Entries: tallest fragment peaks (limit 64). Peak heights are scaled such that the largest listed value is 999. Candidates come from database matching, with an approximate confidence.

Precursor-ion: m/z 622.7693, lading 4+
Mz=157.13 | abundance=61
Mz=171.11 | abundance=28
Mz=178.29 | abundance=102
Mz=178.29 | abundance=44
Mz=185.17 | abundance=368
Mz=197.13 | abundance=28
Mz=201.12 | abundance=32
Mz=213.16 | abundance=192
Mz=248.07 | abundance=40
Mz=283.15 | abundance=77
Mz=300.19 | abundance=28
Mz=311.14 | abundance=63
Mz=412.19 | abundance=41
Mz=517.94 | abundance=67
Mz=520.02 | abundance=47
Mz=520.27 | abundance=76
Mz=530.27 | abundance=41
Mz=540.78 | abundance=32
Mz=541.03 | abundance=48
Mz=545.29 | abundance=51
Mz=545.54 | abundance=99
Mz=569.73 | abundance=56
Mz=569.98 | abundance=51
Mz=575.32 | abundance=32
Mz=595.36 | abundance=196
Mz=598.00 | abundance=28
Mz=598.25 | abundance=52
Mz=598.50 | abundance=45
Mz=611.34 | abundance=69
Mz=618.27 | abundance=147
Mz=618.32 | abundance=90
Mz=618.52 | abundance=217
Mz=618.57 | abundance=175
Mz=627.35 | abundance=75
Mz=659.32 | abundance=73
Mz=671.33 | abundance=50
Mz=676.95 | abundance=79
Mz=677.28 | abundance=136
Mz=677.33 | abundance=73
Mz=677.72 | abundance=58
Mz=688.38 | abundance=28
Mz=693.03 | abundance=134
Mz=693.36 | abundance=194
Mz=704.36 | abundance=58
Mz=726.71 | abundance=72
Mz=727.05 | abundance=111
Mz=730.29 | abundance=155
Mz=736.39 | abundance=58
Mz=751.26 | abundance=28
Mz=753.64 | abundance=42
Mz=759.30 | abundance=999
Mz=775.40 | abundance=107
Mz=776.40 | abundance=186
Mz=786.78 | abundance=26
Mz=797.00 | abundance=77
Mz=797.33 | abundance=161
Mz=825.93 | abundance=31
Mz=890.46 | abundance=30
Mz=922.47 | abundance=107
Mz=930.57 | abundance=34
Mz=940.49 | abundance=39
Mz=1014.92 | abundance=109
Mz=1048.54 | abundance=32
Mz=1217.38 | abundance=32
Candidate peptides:
- VLSC[+57.0215]GN[-17.0265]GGSHC[+57.0215]DAMHFAEELTGR (confidence 0.35)
Matched peaks:
185.17	a2
201.12	internal-LS
213.16	b2
248.07	internal-SC[+57.0215]
300.19	b3
530.27	y9++
569.73	y21++++
569.98	y21++++ M+1
575.32	y5
598.00	y22++++
598.25	y22++++ M+1
598.50	y22++++ M+2
618.27	precursor-H2O++++
618.52	precursor-NH3++++
676.95	y19+++
677.28	y19+++ M+1
704.36	y6
730.29	y20+++
759.30	y21+++
775.40	y7
797.00	y22+++
797.33	b9-H2O
922.47	y8
1014.92	y19++

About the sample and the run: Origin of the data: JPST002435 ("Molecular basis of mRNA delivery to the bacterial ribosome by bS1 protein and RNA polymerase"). The sample under study is from Escherichia coli. Sample conditions: fraction: peptide SEC fraction 8. Digestion protease: trypsin. Which instrument and fragmentation? Orbitrap Fusion Lumos and HCD.